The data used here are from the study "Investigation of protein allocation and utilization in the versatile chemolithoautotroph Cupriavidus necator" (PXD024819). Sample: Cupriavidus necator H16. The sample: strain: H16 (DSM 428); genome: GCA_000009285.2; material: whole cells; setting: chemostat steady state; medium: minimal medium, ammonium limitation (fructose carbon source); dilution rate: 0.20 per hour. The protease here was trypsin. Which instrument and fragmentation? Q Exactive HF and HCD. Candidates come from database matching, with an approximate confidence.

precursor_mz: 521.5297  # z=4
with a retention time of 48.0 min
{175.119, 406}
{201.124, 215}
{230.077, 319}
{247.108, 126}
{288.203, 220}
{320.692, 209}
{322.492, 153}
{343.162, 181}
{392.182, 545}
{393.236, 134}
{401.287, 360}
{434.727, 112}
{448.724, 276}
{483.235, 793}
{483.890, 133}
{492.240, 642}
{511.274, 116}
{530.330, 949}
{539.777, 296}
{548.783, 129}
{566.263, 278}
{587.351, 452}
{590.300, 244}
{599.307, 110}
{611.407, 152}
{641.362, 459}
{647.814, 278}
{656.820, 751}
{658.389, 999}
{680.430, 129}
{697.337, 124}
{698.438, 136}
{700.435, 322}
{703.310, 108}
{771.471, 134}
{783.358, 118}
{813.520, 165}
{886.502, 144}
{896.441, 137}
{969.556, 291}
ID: RVHGGEM[Oxidation]LSLTDIQEILR
Confidence: secure, 99%
PTMs: oxidation on M7
Formula: C88H151N27O29S
Monoisotopic mass: 2082.0892 Da
Matched intensity: 72%
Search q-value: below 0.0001
Protein match: Septum site-determining protein MinD (minD, Q0KFI4)
Neutral mass: 2082.090 Da
Stretches of unproven order: R1-H3, G4-M7
Peak labels:
ion	m/z
y5	658.389
y4	530.330
b9-H2O(2+)	483.235
b12(2+)	656.820
b9(2+)	492.240
b7(2+)	392.182
y5-NH3	641.362
y1	175.119
y3	401.287
b10-H2O(2+)	539.777
b12-H2O(2+)	647.814
b8(2+)	448.724
b11-H2O(2+)	590.300
y2	288.203
int(LS)	201.124
y5-H2O(2+)	320.692
y7	886.502
b8	896.441
b3	393.236
y6	771.471
b10(2+)	548.783
b7	783.358
b11(2+)	599.307